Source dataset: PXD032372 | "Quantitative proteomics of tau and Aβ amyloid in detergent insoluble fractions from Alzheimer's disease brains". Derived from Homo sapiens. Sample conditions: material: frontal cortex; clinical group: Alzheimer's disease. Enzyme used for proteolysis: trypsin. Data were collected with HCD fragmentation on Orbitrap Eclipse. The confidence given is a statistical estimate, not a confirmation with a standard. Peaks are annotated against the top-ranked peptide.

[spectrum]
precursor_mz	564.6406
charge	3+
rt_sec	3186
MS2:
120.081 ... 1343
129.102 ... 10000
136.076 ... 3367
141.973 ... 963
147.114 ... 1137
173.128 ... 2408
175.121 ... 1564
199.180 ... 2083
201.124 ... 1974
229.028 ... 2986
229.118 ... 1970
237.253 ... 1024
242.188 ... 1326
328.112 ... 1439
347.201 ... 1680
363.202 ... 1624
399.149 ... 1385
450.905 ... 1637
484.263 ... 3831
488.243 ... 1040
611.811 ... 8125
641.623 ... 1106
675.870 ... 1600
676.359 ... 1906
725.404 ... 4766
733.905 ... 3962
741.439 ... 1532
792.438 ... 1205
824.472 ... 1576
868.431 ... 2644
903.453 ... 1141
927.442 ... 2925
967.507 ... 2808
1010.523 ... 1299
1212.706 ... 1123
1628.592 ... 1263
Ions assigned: 175.121 [y1] | 347.201 [y3] | 484.263 [y4] | 725.404 [y6] | 363.202 [y6²⁺] | 824.472 [y7] | 1010.523 [y9] | 611.811 [y11²⁺] | 675.870 [y12²⁺] | 450.905 [y12³⁺] | 229.118 [b2] | 868.431 [b8] | 967.507 [b9] | 201.124 [a2] | 242.188 [internal IK] | 328.112 [internal PDD] | 399.149 [internal PDDA]
Suggested sequence: LDIKPDDAVLQHATR, very high, 99%
Mods: none
Precursor error: -0.2 ppm
Explained intensity: 49%
Backbone bonds with an ion: 9 of 14
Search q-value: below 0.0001
From protein: Apical junction component 1 homolog (AJM1, C9J069)
Species: Homo sapiens
Neutral mass: 1690.900 Da
Residues whose order the peaks leave open: L1-D2, P5-D6, D7-A8, L10-Q11, A13-T14